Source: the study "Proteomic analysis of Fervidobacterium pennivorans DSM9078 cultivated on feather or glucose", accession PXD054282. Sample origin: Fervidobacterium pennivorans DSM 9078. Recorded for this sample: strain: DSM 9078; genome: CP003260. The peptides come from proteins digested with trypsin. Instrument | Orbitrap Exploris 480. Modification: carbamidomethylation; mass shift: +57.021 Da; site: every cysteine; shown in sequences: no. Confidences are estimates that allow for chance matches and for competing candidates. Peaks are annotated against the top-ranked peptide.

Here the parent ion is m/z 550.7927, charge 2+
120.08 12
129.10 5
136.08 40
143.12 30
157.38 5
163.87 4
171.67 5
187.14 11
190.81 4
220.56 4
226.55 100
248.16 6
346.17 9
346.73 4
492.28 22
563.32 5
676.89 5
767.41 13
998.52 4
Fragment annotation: y2 +TK 248.16 | y4 +PF 492.28 | y5 +A 563.32 | y7 +GF 767.41 | y1-H2O 129.10 | a2 143.12 | internal-PFT 346.17 | Imm-F 120.08 | Imm-Y 136.08
Shortlist:
- GIYGFAPFTK	highly likely, 90%
Modifications: none | Precursor error: +0.6 ppm | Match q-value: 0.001 | Protein's organism: Fervidobacterium pennivorans | Stretches of unproven order: G1-Y3, G4-F5, P7-F8, T9-K10